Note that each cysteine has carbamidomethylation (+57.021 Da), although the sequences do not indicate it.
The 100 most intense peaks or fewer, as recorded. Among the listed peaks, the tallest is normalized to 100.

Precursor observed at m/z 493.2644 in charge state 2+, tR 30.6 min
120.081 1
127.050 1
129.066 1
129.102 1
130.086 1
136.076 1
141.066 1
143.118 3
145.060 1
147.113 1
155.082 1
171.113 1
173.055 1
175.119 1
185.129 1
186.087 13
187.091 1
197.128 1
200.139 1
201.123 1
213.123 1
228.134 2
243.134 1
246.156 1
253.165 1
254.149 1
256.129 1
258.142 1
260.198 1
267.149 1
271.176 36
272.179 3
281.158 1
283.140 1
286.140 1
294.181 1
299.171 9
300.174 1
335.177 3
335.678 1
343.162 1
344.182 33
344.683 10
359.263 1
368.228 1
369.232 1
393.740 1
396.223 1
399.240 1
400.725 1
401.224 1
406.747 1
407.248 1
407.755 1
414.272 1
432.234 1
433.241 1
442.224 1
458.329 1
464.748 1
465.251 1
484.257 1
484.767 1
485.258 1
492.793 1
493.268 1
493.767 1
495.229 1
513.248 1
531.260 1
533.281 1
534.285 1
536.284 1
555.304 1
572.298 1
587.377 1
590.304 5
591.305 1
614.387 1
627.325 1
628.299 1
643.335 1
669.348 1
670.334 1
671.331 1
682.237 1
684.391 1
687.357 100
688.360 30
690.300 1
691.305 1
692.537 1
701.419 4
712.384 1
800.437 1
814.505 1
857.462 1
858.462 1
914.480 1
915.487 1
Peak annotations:
b2	129.066
internal-GL-CO	143.118
internal-PG	155.082
internal-GL	171.113
y1	175.119
b3	186.087
b3+i	187.091
internal-GGL	228.134
y2	246.156
internal-PGT	256.129
a4	271.176
a4+i	272.179
b4-H2O	281.158
b4	299.171
b4+i	300.174
y6-H2O^2	335.177
y6-H2O^2+i	335.678
y6^2	344.182
y6^2+i	344.683
a5	368.228
a5+i	369.232
b5	396.223
y7^2	400.725
y7^2+i	401.224
y3	432.234
y3+i	433.241
p-H2O^2	484.257
p^2	493.268
p^2+i	493.767
internal-PGTWA	513.248
y4	533.281
y4+i	534.285
b7-H2O	536.284
y5-H2O	572.298
y5	590.304
y5+i	591.305
y6-H2O	669.348
y6-NH3	670.334
y6-NH3+i	671.331
y6	687.357
y6+i	688.360
y7	800.437
y8	857.462
y8+i	858.462
y9	914.480
y9+i	915.487
Interpretation: AGGLPGTWAR
Confidence: very strong, 99%
Modifications: none
Molecular formula: C44H68N14O12
Monoisotopic mass: 984.5141 Da
Precursor mass error: +0.1 ppm
Explained intensity: 92%
Bond coverage: 9 of 9
Observed mass: 984.514 Da

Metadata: The data were collected using HCD fragmentation. Material: synthetic peptides.